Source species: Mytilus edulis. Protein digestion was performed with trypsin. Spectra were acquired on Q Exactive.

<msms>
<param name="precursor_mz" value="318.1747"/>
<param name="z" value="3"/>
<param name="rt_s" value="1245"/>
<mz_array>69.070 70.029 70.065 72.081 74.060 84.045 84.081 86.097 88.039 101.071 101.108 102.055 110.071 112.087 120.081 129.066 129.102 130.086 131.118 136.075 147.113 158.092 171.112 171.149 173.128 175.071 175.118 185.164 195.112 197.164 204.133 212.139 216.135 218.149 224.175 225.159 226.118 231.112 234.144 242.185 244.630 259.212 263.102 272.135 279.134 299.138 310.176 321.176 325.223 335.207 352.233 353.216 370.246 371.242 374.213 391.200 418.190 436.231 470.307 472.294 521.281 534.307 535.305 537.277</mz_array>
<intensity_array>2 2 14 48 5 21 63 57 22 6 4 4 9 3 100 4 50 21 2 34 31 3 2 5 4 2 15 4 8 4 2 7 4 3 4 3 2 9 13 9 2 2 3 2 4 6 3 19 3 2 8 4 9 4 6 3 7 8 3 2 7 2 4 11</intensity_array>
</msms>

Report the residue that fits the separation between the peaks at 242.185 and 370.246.
The separation is 128.061, consistent with glutamine (Q) at residue mass 128.059.

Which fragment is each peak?
immonium F = 120.081, immonium K-NH3 = 84.081, immonium L/I = 86.097, y_1-H2O = 129.102, y_1 = 147.113, immonium D = 88.039, y_1-NH3 = 130.086, immonium Q-NH3 = 84.045, y_3 = 321.176, y_2 = 234.144, b_3 = 370.246, b_2 = 242.185, b_3-H2O = 352.233, y_4-H2O = 418.190, immonium Q = 101.071, y_1++ = 74.060, a_1 = 101.108, b_3-NH3 = 353.216, b_2-H2O = 224.175, y_2-H2O = 216.135, FD internal = 263.102, b_2-NH3 = 225.159, SS internal = 175.071

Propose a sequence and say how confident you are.
1) KLQFDSSK (almost certain)

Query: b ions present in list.
b2 and b3.

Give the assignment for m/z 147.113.
mz=147.113; ion=y_1; description=the last residue (K), charge 1+

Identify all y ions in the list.
y1, y2 and y3.

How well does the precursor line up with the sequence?
By calculation the m/z is 318.1748, which means an error of -0.3 ppm.